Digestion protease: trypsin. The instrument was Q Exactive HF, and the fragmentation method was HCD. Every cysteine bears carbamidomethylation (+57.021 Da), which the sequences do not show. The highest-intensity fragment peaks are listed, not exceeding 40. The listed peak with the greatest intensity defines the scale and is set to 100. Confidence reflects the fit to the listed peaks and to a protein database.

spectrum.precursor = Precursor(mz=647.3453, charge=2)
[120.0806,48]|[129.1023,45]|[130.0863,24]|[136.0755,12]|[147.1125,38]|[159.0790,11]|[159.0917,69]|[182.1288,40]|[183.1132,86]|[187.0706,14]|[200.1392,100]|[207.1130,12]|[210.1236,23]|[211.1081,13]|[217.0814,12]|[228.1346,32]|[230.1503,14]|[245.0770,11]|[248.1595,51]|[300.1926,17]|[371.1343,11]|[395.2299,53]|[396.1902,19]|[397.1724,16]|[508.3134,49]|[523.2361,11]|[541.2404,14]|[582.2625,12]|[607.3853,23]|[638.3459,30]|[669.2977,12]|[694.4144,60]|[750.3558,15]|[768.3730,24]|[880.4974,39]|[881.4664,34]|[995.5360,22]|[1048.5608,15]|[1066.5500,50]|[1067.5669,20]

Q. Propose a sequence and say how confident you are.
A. QVADWSVLFTK, secure, 99%

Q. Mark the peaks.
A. 120.0806 [imm F], 129.1023 [y1-H2O], 130.0863 [y1-NH3], 147.1125 [y1], 159.0917 [imm W], 187.0706 [internal AD], 200.1392 [a2], 210.1236 [b2-H2O], 211.1081 [b2-NH3], 228.1346 [b2], 230.1503 [y2-H2O], 248.1595 [y2], 300.1926 [internal SVL], 395.2299 [y3], 396.1902 [b4-H2O], 397.1724 [b4-NH3], 508.3134 [y4], 582.2625 [b5-H2O], 607.3853 [y5], 638.3459 [parent-H2O++], 669.2977 [b6-H2O], 694.4144 [y6], 768.3730 [b7-H2O], 880.4974 [y7], 881.4664 [b8-H2O], 995.5360 [y8], 1048.5608 [y9-H2O], 1066.5500 [y9]